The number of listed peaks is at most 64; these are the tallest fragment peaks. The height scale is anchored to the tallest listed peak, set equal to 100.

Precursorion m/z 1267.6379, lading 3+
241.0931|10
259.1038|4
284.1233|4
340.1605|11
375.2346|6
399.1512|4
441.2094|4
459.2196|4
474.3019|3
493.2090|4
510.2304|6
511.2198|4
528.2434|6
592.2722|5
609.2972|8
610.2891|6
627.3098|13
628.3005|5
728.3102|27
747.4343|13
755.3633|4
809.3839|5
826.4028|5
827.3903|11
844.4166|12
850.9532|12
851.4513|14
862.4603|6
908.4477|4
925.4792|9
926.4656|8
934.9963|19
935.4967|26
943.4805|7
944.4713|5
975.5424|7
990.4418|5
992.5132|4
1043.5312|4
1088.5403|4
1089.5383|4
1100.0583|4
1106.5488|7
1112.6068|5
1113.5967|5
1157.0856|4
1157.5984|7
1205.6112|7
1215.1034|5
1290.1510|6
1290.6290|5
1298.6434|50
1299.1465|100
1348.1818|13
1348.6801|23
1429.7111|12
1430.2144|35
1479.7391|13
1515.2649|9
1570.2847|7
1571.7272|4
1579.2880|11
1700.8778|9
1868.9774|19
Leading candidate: NGSVTSVQAVYVPADDLTDPAPATTFAHLDATTVLSR
Confidence in the match: 90%
Mods: none | Precursor mass error: +0.4 ppm | Explained intensity: 78% | Backbone bonds with an ion: 16 of 36 | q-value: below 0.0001
Labelled peaks: b_3-H2O 241.0931; b_3 259.1038; int PAD 284.1233; b_4-H2O 340.1605; y_3 375.2346; int PADD 399.1512; b_5-H2O 441.2094; b_5 459.2196; y_4 474.3019; b_6-H2O 528.2434; b_7-H2O 627.3098; b_7-NH3 628.3005; y_7 747.4343; b_8-H2O 755.3633; b_9-H2O 826.4028; b_9-NH3 827.3903; b_9 844.4166; y_16(2+) 850.9532; y_16(2+) 13C 851.4513; y_8 862.4603; b_10-H2O 925.4792; b_10-NH3 926.4656; y_18(2+) 934.9963; y_18(2+) 13C 935.4967; b_10 943.4805; y_9 975.5424; y_19(2+) 992.5132; b_11-H2O 1088.5403; b_11-H2O 13C 1089.5383; b_11 1106.5488; y_10 1112.6068; y_22(2+) 1157.0856; b_12 1205.6112; y_25(2+) 1298.6434; y_25(2+) 13C 1299.1465; y_26(2+) 1348.1818; y_26(2+) 13C 1348.6801; y_27(2+) 1429.7111; y_27(2+) 13C 1430.2144; y_30-NH3(2+) 1570.2847; y_16 1700.8778; y_18 1868.9774

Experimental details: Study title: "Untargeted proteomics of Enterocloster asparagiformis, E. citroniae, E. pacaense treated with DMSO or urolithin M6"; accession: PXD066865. Recorded for this sample: material: cell lysate; treatment: vehicle (DMSO); time: 4 h. Digestion: trypsin. Acquisition was done on Orbitrap Fusion.